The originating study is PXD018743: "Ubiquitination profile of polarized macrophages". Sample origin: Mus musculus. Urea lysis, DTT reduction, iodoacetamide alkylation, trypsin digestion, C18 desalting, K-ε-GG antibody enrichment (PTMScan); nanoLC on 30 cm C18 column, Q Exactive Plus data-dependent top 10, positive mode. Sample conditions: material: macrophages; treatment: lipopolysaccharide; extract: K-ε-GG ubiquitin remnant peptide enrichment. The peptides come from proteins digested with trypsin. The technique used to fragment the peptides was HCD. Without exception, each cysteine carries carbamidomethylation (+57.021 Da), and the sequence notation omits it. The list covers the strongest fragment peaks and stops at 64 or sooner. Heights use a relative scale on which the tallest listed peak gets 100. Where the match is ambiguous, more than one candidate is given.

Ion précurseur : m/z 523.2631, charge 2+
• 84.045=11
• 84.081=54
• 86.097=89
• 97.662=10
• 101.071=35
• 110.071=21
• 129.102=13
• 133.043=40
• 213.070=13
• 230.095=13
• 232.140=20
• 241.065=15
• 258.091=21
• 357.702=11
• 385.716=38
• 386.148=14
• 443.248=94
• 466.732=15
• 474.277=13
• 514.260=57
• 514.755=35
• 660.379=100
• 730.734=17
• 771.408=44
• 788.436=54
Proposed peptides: {"CPQSVK(+114.04)GR": 0.99}
PTMs: a diglycine remnant of ubiquitin on K6
Precursor mass error: -1.7 ppm
Intensity explained: 70%
Backbone bonds with an ion: 5 of 7
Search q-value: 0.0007
Organism: Mus musculus
Residues whose order the peaks leave open: S4-V5, G7-R8
Marked peaks:
• 84.045=11 "immonium Q-NH3"
• 84.081=54 "n/a"
• 86.097=89 "n/a"
• 97.662=10 "n/a"
• 101.071=35 "immonium Q"
• 110.071=21 "n/a"
• 129.102=13 "n/a"
• 133.043=40 "a_1"
• 213.070=13 "n/a"
• 230.095=13 "a_2"
• 232.140=20 "y_2"
• 241.065=15 "n/a"
• 258.091=21 "b_2"
• 357.702=11 "n/a"
• 385.716=38 "y_6-H2O^2"
• 386.148=14 "b_3"
• 443.248=94 "y_7^2"
• 466.732=15 "n/a"
• 474.277=13 "y_3"
• 514.260=57 "precursor-H2O^2"
• 514.755=35 "precursor-NH3^2"
• 660.379=100 "y_5"
• 730.734=17 "n/a"
• 771.408=44 "y_6-NH3"
• 788.436=54 "y_6"